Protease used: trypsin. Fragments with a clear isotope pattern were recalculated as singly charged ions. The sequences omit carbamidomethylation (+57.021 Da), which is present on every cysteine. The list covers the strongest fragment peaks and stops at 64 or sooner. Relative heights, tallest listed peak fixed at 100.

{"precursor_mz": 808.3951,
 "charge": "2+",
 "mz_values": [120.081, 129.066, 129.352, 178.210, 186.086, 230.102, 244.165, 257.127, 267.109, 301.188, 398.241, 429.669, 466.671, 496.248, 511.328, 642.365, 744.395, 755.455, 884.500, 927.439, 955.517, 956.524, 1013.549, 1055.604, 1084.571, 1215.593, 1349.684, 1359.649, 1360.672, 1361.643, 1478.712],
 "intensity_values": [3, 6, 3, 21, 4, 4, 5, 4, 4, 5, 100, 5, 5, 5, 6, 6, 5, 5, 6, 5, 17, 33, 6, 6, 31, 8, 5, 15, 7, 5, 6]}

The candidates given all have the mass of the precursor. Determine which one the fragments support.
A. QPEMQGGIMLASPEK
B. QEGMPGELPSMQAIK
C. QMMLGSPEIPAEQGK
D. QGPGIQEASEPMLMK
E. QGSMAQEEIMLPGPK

Best fit: E
b and y ions matched: 0 for A, 0 for B, 0 for C, 1 for D and 9 for E.

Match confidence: 98%
Ion assignments:
186.086  b2
244.165  y2
301.188  y3
398.241  y4
511.328  y5
642.365  y6
755.455  y7
884.500  y8
1013.549  y9